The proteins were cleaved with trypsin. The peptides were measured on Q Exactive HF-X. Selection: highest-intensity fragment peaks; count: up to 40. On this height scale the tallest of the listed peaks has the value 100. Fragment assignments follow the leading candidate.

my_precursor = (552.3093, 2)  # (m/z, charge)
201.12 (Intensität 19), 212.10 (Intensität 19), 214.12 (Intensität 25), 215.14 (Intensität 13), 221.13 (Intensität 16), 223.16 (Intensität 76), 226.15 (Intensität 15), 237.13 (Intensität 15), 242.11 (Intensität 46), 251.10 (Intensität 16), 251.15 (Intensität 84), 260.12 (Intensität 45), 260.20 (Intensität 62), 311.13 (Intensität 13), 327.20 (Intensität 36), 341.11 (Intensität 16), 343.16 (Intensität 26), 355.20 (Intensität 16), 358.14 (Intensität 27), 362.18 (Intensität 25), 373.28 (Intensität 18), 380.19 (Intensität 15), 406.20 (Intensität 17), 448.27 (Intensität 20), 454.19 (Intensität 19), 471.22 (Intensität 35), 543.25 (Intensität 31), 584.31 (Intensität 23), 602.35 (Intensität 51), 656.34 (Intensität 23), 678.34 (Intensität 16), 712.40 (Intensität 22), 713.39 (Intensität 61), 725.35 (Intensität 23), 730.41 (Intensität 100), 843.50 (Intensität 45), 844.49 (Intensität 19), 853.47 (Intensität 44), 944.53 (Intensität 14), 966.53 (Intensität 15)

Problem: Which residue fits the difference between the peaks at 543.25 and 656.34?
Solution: Gap: 113.09 | Match: leucine or isoleucine (L/I) | Residue mass: 113.08

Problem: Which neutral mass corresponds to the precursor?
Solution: 1102.604 Da, the result of (m/z minus 1.00728) times 2.

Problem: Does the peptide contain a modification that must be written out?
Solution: The answer is no.

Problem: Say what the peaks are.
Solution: 260.20 y(2) +LK; 448.27 y(4) +ST; 853.47 y(7) +EYL; 251.15 b(2) +HL; 380.19 b(3) +E; 543.25 b(4) +Y; 656.34 b(5) +L; 362.18 b(3)-18; 725.35 b(6)-18; 406.20 LEY internal

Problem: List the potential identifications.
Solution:
1) HLEYLSTLK (0.98)

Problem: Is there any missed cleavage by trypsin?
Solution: No missed sites.

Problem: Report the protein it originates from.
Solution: Amino acid transporter heavy chain SLC3A2 (Slc3a2, Q794F9), residues 140 to 148.